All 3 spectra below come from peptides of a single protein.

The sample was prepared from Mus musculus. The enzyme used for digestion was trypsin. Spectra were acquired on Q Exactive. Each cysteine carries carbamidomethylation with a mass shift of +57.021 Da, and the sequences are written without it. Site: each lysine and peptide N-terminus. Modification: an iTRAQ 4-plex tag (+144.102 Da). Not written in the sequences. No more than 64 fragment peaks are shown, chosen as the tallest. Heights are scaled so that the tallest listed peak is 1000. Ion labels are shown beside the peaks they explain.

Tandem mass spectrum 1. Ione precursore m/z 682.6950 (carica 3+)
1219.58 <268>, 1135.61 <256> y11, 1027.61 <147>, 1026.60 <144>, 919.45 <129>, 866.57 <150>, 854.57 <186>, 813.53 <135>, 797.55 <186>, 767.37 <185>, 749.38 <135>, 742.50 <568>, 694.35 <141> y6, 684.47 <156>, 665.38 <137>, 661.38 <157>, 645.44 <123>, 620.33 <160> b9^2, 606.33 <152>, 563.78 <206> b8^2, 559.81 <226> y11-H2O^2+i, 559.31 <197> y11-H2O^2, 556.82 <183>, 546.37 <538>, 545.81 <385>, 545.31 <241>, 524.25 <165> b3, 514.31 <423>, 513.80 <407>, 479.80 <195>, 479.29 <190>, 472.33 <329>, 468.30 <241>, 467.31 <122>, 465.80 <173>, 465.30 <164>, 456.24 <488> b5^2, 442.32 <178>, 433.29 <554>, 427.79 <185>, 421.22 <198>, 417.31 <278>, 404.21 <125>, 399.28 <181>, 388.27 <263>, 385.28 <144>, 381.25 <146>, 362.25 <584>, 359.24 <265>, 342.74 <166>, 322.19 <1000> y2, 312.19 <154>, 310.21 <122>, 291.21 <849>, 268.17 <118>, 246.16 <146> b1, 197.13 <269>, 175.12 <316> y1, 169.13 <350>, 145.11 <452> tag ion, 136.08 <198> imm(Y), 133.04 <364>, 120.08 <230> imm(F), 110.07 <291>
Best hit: TYDKN[Deamidated]GTGLLSVADFR
Confidence: secure

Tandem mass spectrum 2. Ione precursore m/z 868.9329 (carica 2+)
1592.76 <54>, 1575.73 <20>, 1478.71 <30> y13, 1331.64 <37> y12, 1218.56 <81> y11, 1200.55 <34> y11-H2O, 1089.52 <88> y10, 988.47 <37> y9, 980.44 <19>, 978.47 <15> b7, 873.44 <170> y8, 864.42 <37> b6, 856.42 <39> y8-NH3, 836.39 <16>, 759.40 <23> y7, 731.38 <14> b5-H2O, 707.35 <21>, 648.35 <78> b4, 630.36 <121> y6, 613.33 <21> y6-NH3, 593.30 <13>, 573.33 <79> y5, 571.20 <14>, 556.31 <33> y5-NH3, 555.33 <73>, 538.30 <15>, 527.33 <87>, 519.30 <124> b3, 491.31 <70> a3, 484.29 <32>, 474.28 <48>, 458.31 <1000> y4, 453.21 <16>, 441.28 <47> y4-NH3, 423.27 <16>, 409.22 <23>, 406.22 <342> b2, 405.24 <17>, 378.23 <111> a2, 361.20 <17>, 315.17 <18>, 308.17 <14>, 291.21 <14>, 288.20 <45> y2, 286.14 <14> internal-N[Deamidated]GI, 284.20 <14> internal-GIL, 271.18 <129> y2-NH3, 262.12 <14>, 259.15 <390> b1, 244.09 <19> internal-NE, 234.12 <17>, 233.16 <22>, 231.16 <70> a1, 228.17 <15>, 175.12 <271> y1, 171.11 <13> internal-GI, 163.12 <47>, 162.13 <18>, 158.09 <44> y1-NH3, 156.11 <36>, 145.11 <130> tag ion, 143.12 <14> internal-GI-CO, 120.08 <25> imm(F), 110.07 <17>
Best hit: NFIETDNEGN[Deamidated]GILR
Confidence: secure

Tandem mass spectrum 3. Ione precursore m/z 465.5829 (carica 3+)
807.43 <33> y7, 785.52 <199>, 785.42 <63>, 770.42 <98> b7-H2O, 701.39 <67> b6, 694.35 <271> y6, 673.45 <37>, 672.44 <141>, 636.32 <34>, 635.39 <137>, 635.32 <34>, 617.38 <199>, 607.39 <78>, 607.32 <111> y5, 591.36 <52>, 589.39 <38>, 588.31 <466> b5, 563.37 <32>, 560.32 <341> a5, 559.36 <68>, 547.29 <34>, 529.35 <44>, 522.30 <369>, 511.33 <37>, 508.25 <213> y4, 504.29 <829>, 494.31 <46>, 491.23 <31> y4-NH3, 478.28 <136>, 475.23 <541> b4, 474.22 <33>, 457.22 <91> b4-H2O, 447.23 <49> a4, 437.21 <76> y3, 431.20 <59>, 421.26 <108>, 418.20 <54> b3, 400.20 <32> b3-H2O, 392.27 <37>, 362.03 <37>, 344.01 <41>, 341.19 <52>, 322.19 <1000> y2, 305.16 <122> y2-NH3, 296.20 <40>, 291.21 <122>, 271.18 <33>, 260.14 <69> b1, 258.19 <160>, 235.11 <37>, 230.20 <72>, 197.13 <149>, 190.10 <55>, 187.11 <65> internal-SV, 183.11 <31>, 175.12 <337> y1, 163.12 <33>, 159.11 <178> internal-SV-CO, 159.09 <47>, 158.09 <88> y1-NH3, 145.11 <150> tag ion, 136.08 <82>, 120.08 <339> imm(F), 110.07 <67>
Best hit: N[Deamidated]GTGLLSVADFR
Confidence: secure

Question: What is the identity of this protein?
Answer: EF-hand calcium-binding domain-containing protein 6 (Efcab6, Q6P1E8).